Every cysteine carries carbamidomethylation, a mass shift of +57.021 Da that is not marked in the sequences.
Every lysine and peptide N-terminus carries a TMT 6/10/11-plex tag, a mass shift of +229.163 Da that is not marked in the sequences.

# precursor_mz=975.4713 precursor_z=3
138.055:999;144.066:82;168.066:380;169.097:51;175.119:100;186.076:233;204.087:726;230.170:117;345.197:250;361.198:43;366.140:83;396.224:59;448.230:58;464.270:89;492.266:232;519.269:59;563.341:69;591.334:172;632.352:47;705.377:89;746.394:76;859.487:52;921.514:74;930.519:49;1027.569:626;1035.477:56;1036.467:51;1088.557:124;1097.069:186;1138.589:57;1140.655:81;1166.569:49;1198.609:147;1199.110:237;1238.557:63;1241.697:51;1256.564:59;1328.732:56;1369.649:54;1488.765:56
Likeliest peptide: DFVN[Glycan:HexNAc2Hex2]CSTLPALNLASWR via the M+1 peak - 0.90
Molecular formula: C123[13C]4H200N27[15N]O48S
Calculated monoisotopic mass: 2922.3895 Da
Backbone bonds with an ion: 15 of 16
Observed mass: 2923.392 Da (M+1 peak)
Order not shown by the fragments: A10-L11
Peaks accounted for:
- 138.055: ox HexNAc fragment
- 144.066: ox HexNAc fragment
- 168.066: ox HexNAc-2H2O
- 169.097: internal PA
- 175.119: y1
- 186.076: ox HexNAc-H2O
- 204.087: ox HexNAc
- 230.170: intact tag
- 345.197: b1
- 361.198: y2
- 366.140: ox HexHexNAc
- 396.224: internal PALN
- 448.230: y3
- 464.270: a2
- 492.266: b2
- 519.269: y4
- 563.341: a3
- 591.334: b3
- 632.352: y5
- 705.377: b4
- 746.394: y6
- 930.519: y8
- 1027.569: y9
- 1035.477: b7-H2O
- 1036.467: b7-NH3
- 1097.069: Y0^2+
- 1140.655: y10
- 1166.569: b8
- 1198.609: Y1^2+
- 1199.110: Y1^2+ isotope
- 1241.697: y11
- 1328.732: y12
- 1488.765: y13

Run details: organism=Homo sapiens. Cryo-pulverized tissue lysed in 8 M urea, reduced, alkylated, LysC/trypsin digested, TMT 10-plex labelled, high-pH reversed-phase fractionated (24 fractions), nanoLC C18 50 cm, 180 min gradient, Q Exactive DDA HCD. Conditions of this sample: material: lung tissue; clinical group: never-smoker lung adenocarcinoma without EGFR or ALK alteration; extract: tryptic peptides, high-pH reversed-phase fraction, global proteome; fraction: 12. Cleaved with trypsin. How were the spectra acquired? On Q Exactive, using HCD.